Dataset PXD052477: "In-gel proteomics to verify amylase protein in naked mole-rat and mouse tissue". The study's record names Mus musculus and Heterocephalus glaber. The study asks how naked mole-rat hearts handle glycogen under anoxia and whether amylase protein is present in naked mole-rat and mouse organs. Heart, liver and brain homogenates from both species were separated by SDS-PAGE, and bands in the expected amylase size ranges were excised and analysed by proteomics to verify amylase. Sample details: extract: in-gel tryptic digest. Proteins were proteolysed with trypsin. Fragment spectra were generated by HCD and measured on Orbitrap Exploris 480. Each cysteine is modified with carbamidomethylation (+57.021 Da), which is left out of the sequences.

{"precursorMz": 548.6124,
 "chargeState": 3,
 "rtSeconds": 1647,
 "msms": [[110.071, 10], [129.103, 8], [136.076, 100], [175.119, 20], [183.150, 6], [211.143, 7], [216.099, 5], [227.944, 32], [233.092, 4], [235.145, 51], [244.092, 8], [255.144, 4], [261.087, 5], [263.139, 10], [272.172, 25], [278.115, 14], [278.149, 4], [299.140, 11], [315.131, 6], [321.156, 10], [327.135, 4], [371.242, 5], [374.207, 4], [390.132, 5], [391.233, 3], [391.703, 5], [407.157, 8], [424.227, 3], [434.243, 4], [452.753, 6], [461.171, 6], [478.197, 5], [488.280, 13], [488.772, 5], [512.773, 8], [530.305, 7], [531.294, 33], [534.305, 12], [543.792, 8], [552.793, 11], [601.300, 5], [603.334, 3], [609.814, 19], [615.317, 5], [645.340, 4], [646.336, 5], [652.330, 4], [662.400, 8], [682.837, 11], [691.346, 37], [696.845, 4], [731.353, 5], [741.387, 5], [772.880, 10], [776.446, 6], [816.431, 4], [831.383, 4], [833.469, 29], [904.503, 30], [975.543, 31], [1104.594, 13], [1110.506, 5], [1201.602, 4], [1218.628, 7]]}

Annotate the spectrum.
136.076 [immonium Y], 175.119 [y1], 216.099 [NE-CO internal], 235.145 [a2], 244.092 [NE internal], 255.144 [y2-NH3], 263.139 [b2], 272.172 [y2], 278.115 [YN internal], 299.140 [YY-CO internal], 315.131 [NEA internal], 327.135 [YY internal], 371.242 [y3], 391.233 [KYV internal], 407.157 [YNE internal], 452.753 [y8^2], 478.197 [YNEA internal], 488.280 [y9^2], 534.305 [y4], 543.792 [y10-H2O^2], 552.793 [y10^2], 601.300 [y11-NH3^2], 609.814 [y11^2], 662.400 [y5], 682.837 [y12-NH3^2], 691.346 [y12^2], 772.880 [y13^2], 776.446 [y6], 816.431 [y7-NH3], 833.469 [y7], 904.503 [y8], 975.543 [y9], 1104.594 [y10], 1110.506 [b10], 1201.602 [y11-NH3], 1218.628 [y11]

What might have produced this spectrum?
VYYNEAAGNKYVPR (confident)

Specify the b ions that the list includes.
b2 and b10.

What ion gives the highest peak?
The ion immonium Y accounts for m/z 136.076: the immonium ion of tyrosine.

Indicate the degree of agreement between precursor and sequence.
Against the calculated m/z of 548.6107, the error is +3.0 ppm.

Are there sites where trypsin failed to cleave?
1: after K10.